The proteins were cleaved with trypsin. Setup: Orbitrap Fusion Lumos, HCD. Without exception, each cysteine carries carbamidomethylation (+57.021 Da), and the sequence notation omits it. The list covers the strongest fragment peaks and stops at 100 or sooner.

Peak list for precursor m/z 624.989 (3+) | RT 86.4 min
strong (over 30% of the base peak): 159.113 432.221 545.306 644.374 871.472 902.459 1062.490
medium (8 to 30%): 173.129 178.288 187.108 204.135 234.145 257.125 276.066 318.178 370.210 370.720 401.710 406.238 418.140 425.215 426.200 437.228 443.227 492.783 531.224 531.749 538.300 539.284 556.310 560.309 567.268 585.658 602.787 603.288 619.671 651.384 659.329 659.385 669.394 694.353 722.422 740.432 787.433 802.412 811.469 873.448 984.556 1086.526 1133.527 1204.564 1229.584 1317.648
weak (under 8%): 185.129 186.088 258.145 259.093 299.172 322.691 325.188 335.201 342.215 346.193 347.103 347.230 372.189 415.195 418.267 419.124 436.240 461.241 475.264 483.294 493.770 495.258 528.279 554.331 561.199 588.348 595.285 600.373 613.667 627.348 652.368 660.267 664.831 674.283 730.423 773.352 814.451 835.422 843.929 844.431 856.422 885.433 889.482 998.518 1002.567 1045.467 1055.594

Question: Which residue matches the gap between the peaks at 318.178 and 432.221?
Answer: Between the peaks lies a gap of 114.043, matching asparagine (N), for which the residue mass is 114.043.

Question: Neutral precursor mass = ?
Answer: 1871.945 Da [(m/z − 1.00728) × 3].

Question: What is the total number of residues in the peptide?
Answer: The peptide has 18 residues.

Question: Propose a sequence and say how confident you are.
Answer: SVANAIIAACDE[Methyl]VLNNGK
Estimated probability: 90%

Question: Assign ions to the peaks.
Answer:
a2 159.113
int AI 185.129
int AN 186.088
b2 187.108
y2 204.135
int ANA 257.125
b3 258.145
int DE[Methyl] 259.093
int CD 276.066
int NAI 299.172
y3 318.178
y6++ 322.691
int ACD 347.103
int ANAI 370.210
b4 372.189
y4-NH3 415.195
int AACD 418.140
int CDE[Methyl] 419.124
b5-H2O 425.215
b5-NH3 426.200
y4 432.221
b5 443.227
y5-NH3 528.279
y9++ 531.749
b6-H2O 538.300
b6-NH3 539.284
y5 545.306
b6 556.310
y10++ 567.268
y11++ 602.787
y11++ 13C 603.288
y6-NH3 627.348
y6 644.374
b7-H2O 651.384
b7-NH3 652.368
y12++ 659.329
b7 669.394
b8-H2O 722.422
b8 740.432
y7 787.433
b9 811.469
y16-NH3++ 835.422
y16++ 843.929
y16++ 13C 844.431
y8-NH3 885.433
y8 902.459
y9-NH3 1045.467
y9 1062.490
b11 1086.526
y10 1133.527
y11 1204.564
b12 1229.584
y12 1317.648

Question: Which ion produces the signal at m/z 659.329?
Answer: The identity of the m/z 659.329 peak is y12++: the last 12 residues (IAACDEVLNNGK), charge 2+.

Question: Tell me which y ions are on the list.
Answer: y2, y3, y4, y5, y6, y7, y8, y9, y10, y11, y12 and y16.

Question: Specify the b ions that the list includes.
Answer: b2, b3, b4, b5, b6, b7, b8, b9, b11 and b12.

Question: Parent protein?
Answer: Aspartate ammonia-lyase (aspA, Q8XDS0), residues 71 to 88.